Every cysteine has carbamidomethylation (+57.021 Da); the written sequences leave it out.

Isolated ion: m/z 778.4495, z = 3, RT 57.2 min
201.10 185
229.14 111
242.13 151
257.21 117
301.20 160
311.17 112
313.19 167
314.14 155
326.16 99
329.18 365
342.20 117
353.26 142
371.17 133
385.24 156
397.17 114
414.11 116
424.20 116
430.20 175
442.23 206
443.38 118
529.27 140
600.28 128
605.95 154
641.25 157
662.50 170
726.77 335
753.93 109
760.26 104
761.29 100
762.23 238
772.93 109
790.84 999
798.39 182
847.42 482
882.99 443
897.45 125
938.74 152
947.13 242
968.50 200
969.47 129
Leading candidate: GAAEIQAIGAGALNQAVK[Butyryl]AVAIAR - medium, 75%
Observed mass: 2332.327 Da
What each peak is:
201.10 185 ?
229.14 111 y2-NH3
242.13 151 ?
257.21 117 ?
301.20 160 ?
311.17 112 b4-H2O
313.19 167 ?
314.14 155 ?
326.16 99 ?
329.18 365 b4
342.20 117 y3-NH3
353.26 142 ?
371.17 133 ?
385.24 156 ?
397.17 114 ?
414.11 116 ?
424.20 116 b5-H2O
430.20 175 y4
442.23 206 b5
443.38 118 ?
529.27 140 y5
600.28 128 y6
605.95 154 y11(2+)
641.25 157 b7
662.50 170 y12(2+)
726.77 335 y14(2+)
753.93 109 ?
760.26 104 ?
761.29 100 ?
762.23 238 y15(2+)
772.93 109 ?
790.84 999 y16(2+)
798.39 182 y7
847.42 482 y17(2+)
882.99 443 y18(2+)
897.45 125 y8
938.74 152 ?
947.13 242 ?
968.50 200 y9
969.47 129 y9 M+1

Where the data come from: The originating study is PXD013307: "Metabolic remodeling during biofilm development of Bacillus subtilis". The sample originates from Bacillus subtilis subsp. subtilis NCIB 3610 = ATCC 6051 = DSM 10. Time-resolved study of metabolic remodeling during pellicle biofilm development in Bacillus subtilis, combining metabolomics, transcriptomics and proteomics. Biofilm cells were sampled at time points from 8 to 32 hours of growth; these runs are proteomic analyses of late biofilm time points. Sample conditions: strain: NCIB 3610; material: pellicle biofilm cells; time: 28 h. Proteolysis: trypsin. Method used for fragmentation: HCD. Fragment masses are of low resolution, good to about 0.5 m/z.